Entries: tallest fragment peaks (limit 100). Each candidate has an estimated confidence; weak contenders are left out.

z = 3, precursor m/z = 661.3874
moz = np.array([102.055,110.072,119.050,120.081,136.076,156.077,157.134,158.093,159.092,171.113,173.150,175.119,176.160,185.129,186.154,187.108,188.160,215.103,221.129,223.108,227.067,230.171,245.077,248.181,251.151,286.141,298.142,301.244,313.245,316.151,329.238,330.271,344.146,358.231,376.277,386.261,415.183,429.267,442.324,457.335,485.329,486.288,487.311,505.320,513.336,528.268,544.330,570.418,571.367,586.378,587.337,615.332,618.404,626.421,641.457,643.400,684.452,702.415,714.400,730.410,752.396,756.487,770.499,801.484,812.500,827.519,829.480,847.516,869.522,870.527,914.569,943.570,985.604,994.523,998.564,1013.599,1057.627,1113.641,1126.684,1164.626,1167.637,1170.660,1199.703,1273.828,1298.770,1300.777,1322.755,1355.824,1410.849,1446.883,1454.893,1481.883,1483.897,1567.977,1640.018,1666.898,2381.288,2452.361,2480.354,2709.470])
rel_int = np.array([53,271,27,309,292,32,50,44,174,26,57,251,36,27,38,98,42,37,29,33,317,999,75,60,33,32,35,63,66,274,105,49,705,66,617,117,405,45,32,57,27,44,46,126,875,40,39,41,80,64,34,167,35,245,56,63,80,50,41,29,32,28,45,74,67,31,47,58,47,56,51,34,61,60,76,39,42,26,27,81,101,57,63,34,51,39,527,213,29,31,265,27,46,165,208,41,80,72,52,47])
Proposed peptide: (+42.01)-SDVAIVK(+229.16)EGWLHK(+229.16)
Estimated probability: 99%
Competing matches: none close
Calculated mass: 1981.1402 Da
Precursor error: +0.1 ppm
Bonds covered: 11 of 12
Source protein: RAC-alpha serine/threonine-protein kinase (AKT1, P31749)
Species: Homo sapiens
Observed mass: 1981.140 Da
Residues the ladder does not order: S1-D2
Fragment matches: [(376.277, "y1"), (513.336, "y2"), (626.421, "y3"), (812.500, "y4"), (869.522, "y5"), (998.564, "y6"), (1355.824, "y7"), (1454.893, "y8"), (1567.977, "y9"), (245.077, "b2"), (344.146, "b3"), (415.183, "b4"), (528.268, "b5"), (1113.641, "b8"), (1170.660, "b9"), (227.067, "b2-H2O"), (102.055, "a1"), (316.151, "a3"), (157.134, "int AI-CO"), (171.113, "int VA"), (185.129, "int AI"), (187.108, "int DV-CO"), (215.103, "int DV"), (251.151, "int LH"), (286.141, "int DVA"), (457.335, "int VK(+229.16)"), (487.311, "int K(+229.16)E"), (544.330, "int K(+229.16)EG"), (570.418, "int IVK(+229.16)"), (586.378, "int VK(+229.16)E"), (641.457, "int AIVK(+229.16)"), (643.400, "int VK(+229.16)EG"), (730.410, "int K(+229.16)EGW"), (110.072, "Imm-H"), (159.092, "Imm-W"), (230.171, "intact tag")]

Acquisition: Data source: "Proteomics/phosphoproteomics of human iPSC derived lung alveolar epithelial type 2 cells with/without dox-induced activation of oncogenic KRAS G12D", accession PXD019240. The sample was prepared from Homo sapiens. The sample: strain: iPSC line with NKX2-1 GFP and SFTPC tdTomato reporters; material: iPSC-derived alveolar epithelial type 2 cells; genotype: doxycycline-inducible KRAS G12D in AAVS1; extract: whole proteome; tmt mix: doxycycline vs vehicle. Protein cleavage by trypsin. What were the spectra measured on? Q Exactive HF-X. Fragment peaks have been charge-reduced to 1+ wherever their charge could be determined.